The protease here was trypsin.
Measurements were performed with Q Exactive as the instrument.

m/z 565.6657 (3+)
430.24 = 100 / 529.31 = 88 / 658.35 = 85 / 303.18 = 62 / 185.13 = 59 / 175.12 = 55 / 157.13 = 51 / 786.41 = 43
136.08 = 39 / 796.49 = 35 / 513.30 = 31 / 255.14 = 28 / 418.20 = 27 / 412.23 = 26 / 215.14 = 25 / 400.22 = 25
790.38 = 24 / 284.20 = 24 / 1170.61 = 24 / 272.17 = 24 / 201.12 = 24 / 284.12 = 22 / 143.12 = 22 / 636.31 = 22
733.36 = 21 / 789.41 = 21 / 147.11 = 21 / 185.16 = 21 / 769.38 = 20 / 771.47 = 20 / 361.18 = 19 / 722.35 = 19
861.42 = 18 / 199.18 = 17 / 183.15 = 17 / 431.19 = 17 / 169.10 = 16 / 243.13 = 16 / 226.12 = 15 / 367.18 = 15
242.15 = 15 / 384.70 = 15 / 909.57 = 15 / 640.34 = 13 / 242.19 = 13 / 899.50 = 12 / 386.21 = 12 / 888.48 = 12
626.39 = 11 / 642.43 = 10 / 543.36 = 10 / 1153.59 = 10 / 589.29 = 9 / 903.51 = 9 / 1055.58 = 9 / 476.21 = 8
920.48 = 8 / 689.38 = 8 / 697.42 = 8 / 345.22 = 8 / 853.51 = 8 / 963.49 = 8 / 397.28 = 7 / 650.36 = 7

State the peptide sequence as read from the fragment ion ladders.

The precursor ion (m/z 565.6657, charge 3+) has a neutral mass of 1693.975 Da.

y ladder, starting at 19.018 for water plus a proton, read from the C-terminus:
y1 175.12: +156.10 = R
y2 272.17: +97.05 = P
y4 430.24: +158.07 = a mass that would fit A + S, or G + T
y5 529.31: +99.07 = V
y6 658.35: +129.04 = a gap consistent with E
y7 786.41: +128.06 = Q
y8 899.50: +113.09 = L/I
y10 1055.58: +156.08 = a mass that would fit G + V
y11 1170.61: +115.03 = D
Gap between the last y ion and the whole peptide (MH+): 524.37 = a gap (residues unknown)

From the N-terminus, the b series, with one proton (1.007) as its origin:
b2 185.13: +184.12 = a mass that would fit A + L/I
b3 284.20: +99.07 = V
b4 397.28: +113.08 = L/I
b 697.42: +300.14 = a mass that would fit H + Y, or N + W
b 796.49: +99.07 = V
b 909.57: +113.08 = L/I

Across the two ladders, b 397.28 to the complement of y 1170.61: 128.10 = K
Across the two ladders, b 697.42 to the complement of y 1055.58: 57.01 = G

Putting the steps together: <gap 184.12>VLKDGVLQ<gap 129.04>V<gap 158.07>PR. This is not a full sequence. Any L could be I.

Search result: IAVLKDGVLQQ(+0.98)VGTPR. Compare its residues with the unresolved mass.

Gap 184.12 -> IA (184.121)
Gap 129.04 -> Q(+0.98) (129.043)
Gap 158.07 -> GT (158.069)
Whole peptide: calculated 1693.973 Da, measured 1693.975.

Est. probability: 99%
Explained peaks:
175.12 → y1
272.17 → y2
430.24 → y4
529.31 → y5
658.35 → y6
786.41 → y7
899.50 → y8
1055.58 → y10
1170.61 → y11
185.13 → b2
284.20 → b3
397.28 → b4
697.42 → b7
796.49 → b8
909.57 → b9
255.14 → y2-NH3
412.23 → y4-H2O
640.34 → y6-H2O
769.38 → y7-NH3
384.70 → y7-H2O^2
1153.59 → y11-NH3
157.13 → a2
242.15 → int LQ
242.19 → int LK
400.22 → int KDGV